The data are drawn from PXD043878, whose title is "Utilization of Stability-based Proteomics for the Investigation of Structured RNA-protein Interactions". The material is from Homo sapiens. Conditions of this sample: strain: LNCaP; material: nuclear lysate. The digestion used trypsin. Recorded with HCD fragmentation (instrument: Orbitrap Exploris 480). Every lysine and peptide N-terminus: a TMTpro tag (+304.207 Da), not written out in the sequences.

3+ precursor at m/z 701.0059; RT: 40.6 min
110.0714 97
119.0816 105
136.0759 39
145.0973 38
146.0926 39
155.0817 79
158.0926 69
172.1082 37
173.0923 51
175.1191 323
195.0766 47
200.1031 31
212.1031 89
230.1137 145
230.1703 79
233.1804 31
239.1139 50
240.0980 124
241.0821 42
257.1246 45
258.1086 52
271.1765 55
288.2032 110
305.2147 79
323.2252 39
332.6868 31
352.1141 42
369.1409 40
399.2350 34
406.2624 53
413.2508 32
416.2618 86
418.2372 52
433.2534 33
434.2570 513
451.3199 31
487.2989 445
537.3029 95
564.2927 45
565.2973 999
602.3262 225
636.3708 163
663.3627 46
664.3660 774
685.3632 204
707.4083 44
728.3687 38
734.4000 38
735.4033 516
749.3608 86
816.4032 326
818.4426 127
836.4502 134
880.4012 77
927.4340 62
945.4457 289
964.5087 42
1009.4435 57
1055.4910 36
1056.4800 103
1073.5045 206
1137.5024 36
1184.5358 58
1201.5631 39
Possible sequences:
1. EMVATQQEMM(ox)DAQLR | 95%
Modified residues: oxidation on M10
Molecular formula: C79[13C]7H146N22[15N]2O30S3
Error: -0.7 ppm
Bond coverage: 14 of 14
From protein: NADH dehydrogenase [ubiquinone] 1 beta subcomplex subunit 7 (NDUFB7, P17568)
Residues: 38-52
Species: Homo sapiens
Precursor neutral mass: 2099.996 Da
Order taken from the database: none
Peaks accounted for:
ion	m/z
b2	565.2973
b3	664.3660
b4	735.4033
b1	434.2570
y4	487.2989
y7-CH4SO	816.4032
y1	175.1191
y8-CH4SO	945.4457
y5	602.3262
y9-CH4SO	1073.5045
y6-CH4SO	685.3632
a3	636.3708
internal-TQ	230.1137
b5	836.4502
b5-H2O	818.4426
internal-QE-H2O	240.0980
y2	288.2032
a2	537.3029
internal-TQ-H2O	212.1031
y6	749.3608
y3	416.2618
internal-AT-H2O	155.0817
cleaved tag	305.2147
y7	880.4012
y1-NH3	158.0926
y8	1009.4435
y2-NH3	271.1765
a1	406.2624
internal-QE	258.1086
internal-AT	173.0923
internal-QQ	257.1246
a4	707.4083
b6	964.5087
y10-CH4SO	1201.5631
internal-AT-CO	145.0973
internal-AQ-CO	172.1082
y9	1137.5024
y3-NH3	399.2350
internal-AQ	200.1031